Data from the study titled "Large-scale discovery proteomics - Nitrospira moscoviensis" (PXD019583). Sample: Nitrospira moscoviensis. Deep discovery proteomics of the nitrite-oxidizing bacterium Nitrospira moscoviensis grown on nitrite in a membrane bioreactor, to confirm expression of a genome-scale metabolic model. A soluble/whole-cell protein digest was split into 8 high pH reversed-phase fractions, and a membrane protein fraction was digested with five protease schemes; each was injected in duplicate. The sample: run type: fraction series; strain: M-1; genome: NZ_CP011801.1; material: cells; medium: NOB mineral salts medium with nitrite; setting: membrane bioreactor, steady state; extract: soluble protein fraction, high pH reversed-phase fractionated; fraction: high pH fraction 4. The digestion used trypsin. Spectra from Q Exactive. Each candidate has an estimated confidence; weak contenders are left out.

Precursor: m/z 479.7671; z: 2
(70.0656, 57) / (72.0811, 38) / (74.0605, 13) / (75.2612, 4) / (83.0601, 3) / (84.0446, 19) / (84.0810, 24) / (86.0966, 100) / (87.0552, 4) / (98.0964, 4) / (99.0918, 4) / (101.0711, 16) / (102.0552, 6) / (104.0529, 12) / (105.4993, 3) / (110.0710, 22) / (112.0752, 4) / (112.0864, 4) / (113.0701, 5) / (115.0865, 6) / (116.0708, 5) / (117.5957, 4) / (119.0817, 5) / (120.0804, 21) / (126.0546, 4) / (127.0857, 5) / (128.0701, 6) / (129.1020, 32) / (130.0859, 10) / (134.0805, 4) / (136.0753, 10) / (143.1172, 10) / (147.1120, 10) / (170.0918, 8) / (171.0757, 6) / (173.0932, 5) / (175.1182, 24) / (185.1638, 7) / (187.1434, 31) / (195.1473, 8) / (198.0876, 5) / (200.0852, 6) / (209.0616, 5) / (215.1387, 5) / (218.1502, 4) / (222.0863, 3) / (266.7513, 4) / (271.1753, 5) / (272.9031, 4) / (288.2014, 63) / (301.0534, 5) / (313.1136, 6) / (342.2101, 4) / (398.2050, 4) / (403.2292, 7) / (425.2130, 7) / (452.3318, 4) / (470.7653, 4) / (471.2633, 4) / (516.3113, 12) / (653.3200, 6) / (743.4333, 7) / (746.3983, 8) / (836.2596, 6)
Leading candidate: QSGGILDIR (high)
Modified residues: none; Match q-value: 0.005; Organism: Nitrospira moscoviensis; Neutral mass: 957.520 Da
Peak assignments: y1 175.1182 | y2 288.2014 | y3 403.2292 | y4 516.3113 | y7 743.4333 | y2-NH3 271.1753 | b2-H2O 198.0876 | b4-NH3 313.1136 | b5-H2O 425.2130 | b7-H2O 653.3200 | a1 101.0711 | precursor-H2O++ 470.7653 | imm. Q-NH3 84.0446 | imm. L/I 86.0966 | imm. R-NH3 112.0864 | precursor-H2O++ isotope 471.2633